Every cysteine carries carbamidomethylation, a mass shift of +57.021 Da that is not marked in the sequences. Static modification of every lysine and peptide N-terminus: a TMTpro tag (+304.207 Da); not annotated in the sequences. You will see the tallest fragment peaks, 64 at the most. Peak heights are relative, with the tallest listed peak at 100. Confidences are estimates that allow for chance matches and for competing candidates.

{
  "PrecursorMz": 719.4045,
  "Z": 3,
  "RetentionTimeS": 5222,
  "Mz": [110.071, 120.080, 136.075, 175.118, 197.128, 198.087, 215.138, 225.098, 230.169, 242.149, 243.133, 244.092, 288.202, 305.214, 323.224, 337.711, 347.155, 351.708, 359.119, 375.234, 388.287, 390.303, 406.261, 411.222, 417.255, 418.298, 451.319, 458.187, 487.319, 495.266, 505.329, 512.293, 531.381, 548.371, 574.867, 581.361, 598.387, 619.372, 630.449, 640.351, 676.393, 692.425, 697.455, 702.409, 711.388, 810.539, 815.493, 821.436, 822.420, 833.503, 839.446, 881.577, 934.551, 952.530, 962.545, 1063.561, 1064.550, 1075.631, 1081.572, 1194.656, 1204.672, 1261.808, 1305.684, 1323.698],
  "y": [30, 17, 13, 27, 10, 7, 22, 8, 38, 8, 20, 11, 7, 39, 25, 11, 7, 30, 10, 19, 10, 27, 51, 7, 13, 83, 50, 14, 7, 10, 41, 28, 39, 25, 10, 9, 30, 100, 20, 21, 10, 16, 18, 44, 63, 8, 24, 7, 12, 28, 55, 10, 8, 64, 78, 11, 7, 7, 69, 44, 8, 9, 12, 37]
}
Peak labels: 175.118 (y1), 288.202 (y2), 375.234 (y3), 512.293 (y4), 640.351 (y5), 711.388 (y6), 839.446 (y7), 952.530 (y8), 1081.572 (y9), 1194.656 (y10), 1323.698 (y11), 406.261 (b1), 505.329 (b2), 619.372 (b3), 833.503 (b5), 962.545 (b6), 1075.631 (b7), 1204.672 (b8), 495.266 (y4-NH3), 821.436 (y7-H2O), 822.420 (y7-NH3), 411.222 (y7-H2O^2), 1063.561 (y9-H2O), 1064.550 (y9-NH3), 1305.684 (y11-H2O), 487.319 (b2-H2O), 702.409 (b4-H2O), 815.493 (b5-H2O), 934.551 (a6), 197.128 (TL-H2O internal), 215.138 (TL internal), 225.098 (HS internal), 242.149 (LQ internal), 243.133 (LE internal), 110.071 (immonium H), 305.214 (cleaved tag)
Hits: {"TVNTLEIELQAQHSLR": "99%"}
PTMs: only the fixed ones | Mass error: -0.2 ppm | Matched intensity: 65% | Backbone bonds with an ion: 14 of 15 | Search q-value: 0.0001 | Protein's organism: Mus musculus

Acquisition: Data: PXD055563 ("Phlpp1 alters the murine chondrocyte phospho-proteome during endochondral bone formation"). The sample was taken from Mus musculus. Experimental condition: material: chondrocytes; extract: total protein (unenriched); fraction: 12. Enzyme: trypsin. The instrument was Orbitrap Fusion Lumos.